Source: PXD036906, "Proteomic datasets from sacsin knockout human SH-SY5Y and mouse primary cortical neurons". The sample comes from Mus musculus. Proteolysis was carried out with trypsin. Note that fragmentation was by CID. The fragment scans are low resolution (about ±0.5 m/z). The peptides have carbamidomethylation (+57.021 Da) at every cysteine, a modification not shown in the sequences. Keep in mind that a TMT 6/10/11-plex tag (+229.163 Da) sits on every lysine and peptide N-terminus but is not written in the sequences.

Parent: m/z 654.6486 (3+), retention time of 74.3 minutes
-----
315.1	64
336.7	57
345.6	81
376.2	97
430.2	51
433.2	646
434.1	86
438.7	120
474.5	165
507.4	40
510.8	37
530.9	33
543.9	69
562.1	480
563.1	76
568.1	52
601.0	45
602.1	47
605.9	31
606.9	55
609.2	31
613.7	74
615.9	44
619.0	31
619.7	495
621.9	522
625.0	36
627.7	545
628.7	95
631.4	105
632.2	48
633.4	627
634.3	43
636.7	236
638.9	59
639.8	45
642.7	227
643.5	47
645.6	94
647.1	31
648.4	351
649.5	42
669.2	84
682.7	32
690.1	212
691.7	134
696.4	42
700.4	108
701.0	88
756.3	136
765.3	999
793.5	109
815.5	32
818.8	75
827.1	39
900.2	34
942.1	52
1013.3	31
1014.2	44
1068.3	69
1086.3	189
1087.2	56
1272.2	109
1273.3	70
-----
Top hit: EYSSMDGSWQEGK
P(correct): 0.99
Mods: only the fixed ones; Molecular formula: C79[13C]8H130N18[15N]2O29S; Theoretical neutral mass: 1960.9242 Da; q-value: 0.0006; Source protein: Sphingosine-1-phosphate lyase 1 (Sgpl1, Q8R0X7); Residues: 132-144; Residues the ladder does not order: E1-S3, G7-S8
Annotation:
y4^2 345.6
y1 376.2
y2 433.2
y2 M+1 434.1
y5^2 438.7
y7^2 510.8
y3 562.1
y3 M+1 563.1
y8^2 568.1
b3 609.2
b9-H2O^2 627.7
y9^2 633.4
b9^2 636.7
precursor-H2O^3 648.4
y4 690.1
b10-H2O^2 691.7
b10^2 700.4
b11-H2O^2 756.3
b11^2 765.3
b12^2 or y12-H2O^2 793.5
b5 827.1
b8-H2O 1068.3
b8 1086.3
b8 M+1 1087.2
b9 1272.2
b9 M+1 1273.3